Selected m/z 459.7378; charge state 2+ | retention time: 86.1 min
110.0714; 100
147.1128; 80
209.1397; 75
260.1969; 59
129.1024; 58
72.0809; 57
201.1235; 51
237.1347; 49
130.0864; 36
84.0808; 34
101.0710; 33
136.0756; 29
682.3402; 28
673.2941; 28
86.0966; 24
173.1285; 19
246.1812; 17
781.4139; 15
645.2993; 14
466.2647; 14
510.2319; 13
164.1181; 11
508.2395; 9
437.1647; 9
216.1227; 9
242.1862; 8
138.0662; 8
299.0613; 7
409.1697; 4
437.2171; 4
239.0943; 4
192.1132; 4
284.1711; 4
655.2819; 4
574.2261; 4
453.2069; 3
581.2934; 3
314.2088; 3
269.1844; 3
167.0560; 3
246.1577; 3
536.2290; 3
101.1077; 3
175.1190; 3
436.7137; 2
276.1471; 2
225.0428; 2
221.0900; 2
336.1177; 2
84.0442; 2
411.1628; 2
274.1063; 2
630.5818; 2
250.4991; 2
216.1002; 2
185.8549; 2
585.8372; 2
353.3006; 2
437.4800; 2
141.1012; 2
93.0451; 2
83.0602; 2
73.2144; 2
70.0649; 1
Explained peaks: y1 (147.11) | y2 (246.18) | y4 (466.26) | y5 (581.29) | y6 (682.34) | y7 (781.41) | b2 (237.13) | b4 (453.21) | b5 (510.23) | b6 (673.29) | y1-H2O (129.10) | y1-NH3 (130.09) | b6-H2O (655.28) | a2 (209.14) | a6 (645.30) | VT-CO internal (173.13) | VT internal (201.12) | GY internal (221.09) | DGY internal (336.12) | TDGY internal (437.16) | immonium V (72.08) | immonium K-NH3 (84.08) | immonium K (101.11) | immonium H (110.07) | immonium Y (136.08)
ID: HVTDGYVK
ID confidence: very high
Could also be: none close
Modified residues: none
Formula: C41H63N11O13
Calculated monoisotopic mass: 917.4607 Da
Mass error: +0.4 ppm
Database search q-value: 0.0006
Observed mass: 917.461 Da

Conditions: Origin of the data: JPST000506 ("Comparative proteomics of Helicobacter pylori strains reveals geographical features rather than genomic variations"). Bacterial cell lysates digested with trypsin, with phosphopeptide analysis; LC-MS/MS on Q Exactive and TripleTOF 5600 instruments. The sample: organism: Helicobacter pylori. Digested with trypsin.